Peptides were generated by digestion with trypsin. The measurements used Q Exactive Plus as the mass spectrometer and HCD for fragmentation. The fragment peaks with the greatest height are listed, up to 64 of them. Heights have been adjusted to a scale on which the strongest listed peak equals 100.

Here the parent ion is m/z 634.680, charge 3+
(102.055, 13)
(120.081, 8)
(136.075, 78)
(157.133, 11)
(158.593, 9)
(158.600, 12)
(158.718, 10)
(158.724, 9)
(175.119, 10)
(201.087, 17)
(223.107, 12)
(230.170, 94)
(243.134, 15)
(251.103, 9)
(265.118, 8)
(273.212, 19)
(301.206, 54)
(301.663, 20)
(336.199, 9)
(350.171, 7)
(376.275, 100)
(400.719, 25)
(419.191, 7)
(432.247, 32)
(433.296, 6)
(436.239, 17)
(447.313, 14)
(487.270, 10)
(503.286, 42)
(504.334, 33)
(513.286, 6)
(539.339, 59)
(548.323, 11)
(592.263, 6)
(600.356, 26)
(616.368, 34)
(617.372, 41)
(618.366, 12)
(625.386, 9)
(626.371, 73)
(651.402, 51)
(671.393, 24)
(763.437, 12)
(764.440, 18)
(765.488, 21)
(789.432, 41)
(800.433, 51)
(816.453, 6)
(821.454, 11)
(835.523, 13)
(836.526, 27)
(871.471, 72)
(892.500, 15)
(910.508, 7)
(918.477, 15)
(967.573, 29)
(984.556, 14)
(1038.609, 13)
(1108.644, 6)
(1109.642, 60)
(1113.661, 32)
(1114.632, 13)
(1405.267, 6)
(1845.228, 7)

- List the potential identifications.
  1. (tmt)-QELAEAIEYSYK(tmt): confident

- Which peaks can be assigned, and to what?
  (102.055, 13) Imm-E
(120.081, 8) unknown
(136.075, 78) Imm-Y
(157.133, 11) unknown
(158.593, 9) unknown
(158.600, 12) unknown
(158.718, 10) unknown
(158.724, 9) unknown
(175.119, 10) unknown
(201.087, 17) unknown
(223.107, 12) unknown
(230.170, 94) tag ion
(243.134, 15) unknown
(251.103, 9) unknown
(265.118, 8) unknown
(273.212, 19) unknown
(301.206, 54) unknown
(301.663, 20) unknown
(336.199, 9) unknown
(350.171, 7) unknown
(376.275, 100) y1
(400.719, 25) unknown
(419.191, 7) unknown
(432.247, 32) unknown
(433.296, 6) unknown
(436.239, 17) unknown
(447.313, 14) unknown
(487.270, 10) b2
(503.286, 42) unknown
(504.334, 33) unknown
(513.286, 6) unknown
(539.339, 59) y2
(548.323, 11) unknown
(592.263, 6) unknown
(600.356, 26) b3
(616.368, 34) unknown
(617.372, 41) unknown
(618.366, 12) unknown
(625.386, 9) unknown
(626.371, 73) y3
(651.402, 51) unknown
(671.393, 24) b4
(763.437, 12) unknown
(764.440, 18) unknown
(765.488, 21) unknown
(789.432, 41) y4
(800.433, 51) b5
(816.453, 6) unknown
(821.454, 11) unknown
(835.523, 13) unknown
(836.526, 27) unknown
(871.471, 72) b6
(892.500, 15) unknown
(910.508, 7) unknown
(918.477, 15) y5
(967.573, 29) unknown
(984.556, 14) b7
(1038.609, 13) unknown
(1108.644, 6) unknown
(1109.642, 60) unknown
(1113.661, 32) unknown
(1114.632, 13) unknown
(1405.267, 6) unknown
(1845.228, 7) unknown
Apparently also in the isolation window: (tmt)-AMAIFGAK(tmt) (2+), giving b2 at 432.247; y2 at 447.313; b3 at 503.286; y3 at 504.334; b4 at 616.368; y4 at 651.402; b5 at 763.437; y6 at 835.523